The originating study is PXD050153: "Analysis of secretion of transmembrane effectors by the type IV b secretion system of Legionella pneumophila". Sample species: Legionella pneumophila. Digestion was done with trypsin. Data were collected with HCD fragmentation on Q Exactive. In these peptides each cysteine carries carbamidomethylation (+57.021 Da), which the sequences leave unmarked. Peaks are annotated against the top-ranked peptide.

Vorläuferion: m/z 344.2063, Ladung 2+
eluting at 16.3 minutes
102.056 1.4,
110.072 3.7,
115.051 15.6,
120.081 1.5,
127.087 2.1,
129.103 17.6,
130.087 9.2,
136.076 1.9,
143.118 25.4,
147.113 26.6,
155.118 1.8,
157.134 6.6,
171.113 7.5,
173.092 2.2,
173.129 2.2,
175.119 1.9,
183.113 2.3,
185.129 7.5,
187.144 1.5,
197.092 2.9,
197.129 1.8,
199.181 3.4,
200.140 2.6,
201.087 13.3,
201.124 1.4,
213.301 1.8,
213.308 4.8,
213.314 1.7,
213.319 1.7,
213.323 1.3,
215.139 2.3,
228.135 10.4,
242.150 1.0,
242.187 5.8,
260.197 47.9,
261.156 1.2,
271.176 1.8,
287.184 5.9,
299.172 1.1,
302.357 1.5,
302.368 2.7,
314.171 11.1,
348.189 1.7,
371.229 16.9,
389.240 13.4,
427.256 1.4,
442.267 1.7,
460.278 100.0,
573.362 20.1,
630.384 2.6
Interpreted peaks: 102.056 [imm. E] | 115.051 [b2] | 129.103 [y1-H2O] | 130.087 [y1-NH3] | 143.118 [internal GL-CO] | 147.113 [y1] | 157.134 [internal LA-CO] | 171.113 [internal GL] | 173.092 [internal AE-CO] | 185.129 [internal LA] | 200.140 [a3] | 201.087 [internal AE] | 228.135 [b3] | 242.150 [internal GLA] | 242.187 [y2-H2O] | 260.197 [y2] | 271.176 [a4] | 287.184 [y5^2] | 299.172 [b4] | 314.171 [internal LAE] | 371.229 [y3-H2O] | 389.240 [y3] | 427.256 [internal LAEL] | 442.267 [y4-H2O] | 460.278 [y4] | 573.362 [y5] | 630.384 [y6]
Candidate peptides:
1. GGLAELK	99%
Calculated mass: 686.3963 Da; Matched intensity: 88%; Bonds covered: 6 of 6; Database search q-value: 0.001; Protein match: Protein translocase subunit SecY (secY, A0A2S6FBB3); Position in protein: 15-21; Neutral mass: 686.398 Da; Residues whose order the peaks leave open: none